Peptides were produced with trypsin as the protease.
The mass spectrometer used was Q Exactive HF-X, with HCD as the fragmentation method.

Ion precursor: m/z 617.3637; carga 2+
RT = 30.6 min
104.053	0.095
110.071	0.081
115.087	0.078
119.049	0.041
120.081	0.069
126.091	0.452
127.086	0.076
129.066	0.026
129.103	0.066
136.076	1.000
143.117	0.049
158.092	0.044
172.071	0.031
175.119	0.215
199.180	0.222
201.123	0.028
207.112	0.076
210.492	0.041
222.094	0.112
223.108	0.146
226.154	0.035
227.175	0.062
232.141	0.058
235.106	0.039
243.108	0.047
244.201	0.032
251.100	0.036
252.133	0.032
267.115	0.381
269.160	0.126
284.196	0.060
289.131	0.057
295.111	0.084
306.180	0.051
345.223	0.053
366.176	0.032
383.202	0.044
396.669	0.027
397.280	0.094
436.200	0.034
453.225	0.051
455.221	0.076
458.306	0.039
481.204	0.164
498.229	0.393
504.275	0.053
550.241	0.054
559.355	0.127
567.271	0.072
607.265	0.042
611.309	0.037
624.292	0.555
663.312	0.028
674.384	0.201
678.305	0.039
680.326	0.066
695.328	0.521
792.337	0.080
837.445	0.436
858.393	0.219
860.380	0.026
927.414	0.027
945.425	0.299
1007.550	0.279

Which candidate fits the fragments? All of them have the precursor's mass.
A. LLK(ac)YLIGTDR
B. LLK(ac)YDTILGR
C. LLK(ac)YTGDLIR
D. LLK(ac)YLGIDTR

B - LLK(ac)YDTILGR. The matched b and y ions number 7 for A, 11 for B, 7 for C and 7 for D.

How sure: 99%
Fragment annotation: {"immonium Y": 136.076, "immonium K(ac)-NH3": 126.091, "y7": 837.445, "y8": 1007.550, "a2": 199.180, "y1": 175.119, "y6": 674.384, "y5": 559.355, "b3": 397.280, "b2": 227.175, "int(ILG)": 284.196, "y2": 232.141, "y8++": 504.275, "y3": 345.223, "immonium K(ac)": 143.117, "y1-NH3": 158.092, "y4": 458.306}